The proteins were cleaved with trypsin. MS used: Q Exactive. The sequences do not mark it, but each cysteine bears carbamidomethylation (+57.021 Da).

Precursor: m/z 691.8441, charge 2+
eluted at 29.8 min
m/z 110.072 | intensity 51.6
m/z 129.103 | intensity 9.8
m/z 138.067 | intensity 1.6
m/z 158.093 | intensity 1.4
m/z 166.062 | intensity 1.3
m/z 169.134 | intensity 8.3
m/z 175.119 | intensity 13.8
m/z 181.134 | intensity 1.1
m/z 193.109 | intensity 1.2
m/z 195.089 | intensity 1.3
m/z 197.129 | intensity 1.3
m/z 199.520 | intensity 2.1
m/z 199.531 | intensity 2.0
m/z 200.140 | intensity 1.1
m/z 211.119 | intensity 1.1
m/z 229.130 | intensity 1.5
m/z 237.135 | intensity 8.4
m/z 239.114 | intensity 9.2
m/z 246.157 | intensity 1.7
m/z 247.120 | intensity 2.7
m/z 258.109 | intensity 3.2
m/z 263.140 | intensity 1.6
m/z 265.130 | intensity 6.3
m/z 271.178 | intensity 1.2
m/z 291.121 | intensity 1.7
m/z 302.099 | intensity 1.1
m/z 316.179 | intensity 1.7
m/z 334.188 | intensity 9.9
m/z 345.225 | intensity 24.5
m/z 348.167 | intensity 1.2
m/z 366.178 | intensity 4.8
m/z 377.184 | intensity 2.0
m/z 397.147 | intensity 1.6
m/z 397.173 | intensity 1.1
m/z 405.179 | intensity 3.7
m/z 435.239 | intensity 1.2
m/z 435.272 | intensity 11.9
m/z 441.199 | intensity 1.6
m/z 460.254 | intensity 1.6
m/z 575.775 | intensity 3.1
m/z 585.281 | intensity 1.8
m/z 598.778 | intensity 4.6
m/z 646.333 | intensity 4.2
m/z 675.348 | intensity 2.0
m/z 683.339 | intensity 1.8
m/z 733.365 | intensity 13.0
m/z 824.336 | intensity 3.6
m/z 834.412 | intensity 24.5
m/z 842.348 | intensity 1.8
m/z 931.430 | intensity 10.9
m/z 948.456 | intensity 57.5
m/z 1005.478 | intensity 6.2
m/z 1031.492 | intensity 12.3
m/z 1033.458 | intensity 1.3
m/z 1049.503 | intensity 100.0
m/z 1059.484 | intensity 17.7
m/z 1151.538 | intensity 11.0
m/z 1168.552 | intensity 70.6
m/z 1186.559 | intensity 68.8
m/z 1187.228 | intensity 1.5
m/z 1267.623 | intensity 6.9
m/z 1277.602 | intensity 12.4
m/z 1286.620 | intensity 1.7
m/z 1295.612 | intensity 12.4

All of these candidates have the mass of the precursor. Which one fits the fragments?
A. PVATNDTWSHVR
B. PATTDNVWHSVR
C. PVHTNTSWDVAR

C, that is, PVHTNTSWDVAR. In terms of matched b and y ions, the counts are 3 for A, 1 for B and 13 for C.

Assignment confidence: 99%
Fragment assignments:
- 110.072: imm. H
- 158.093: y1-NH3+
- 169.134: a2+
- 175.119: y1+
- 197.129: b2+
- 211.119: int(HT-CO)
- 229.130: y2-NH3+
- 237.135: int(VH)
- 239.114: int(HT)
- 246.157: y2+
- 316.179: b3-H2O+
- 334.188: b3+
- 345.225: y3+
- 435.239: b4+
- 460.254: y4+
- 646.333: y5+
- 683.339: precursor-NH3++
- 733.365: y6+
- 834.412: y7+
- 931.430: y8-NH3+
- 948.456: y8+
- 1031.492: y9-H2O+
- 1049.503: y9+
- 1168.552: y10-H2O+
- 1186.559: y10+
- 1267.623: y11-H2O+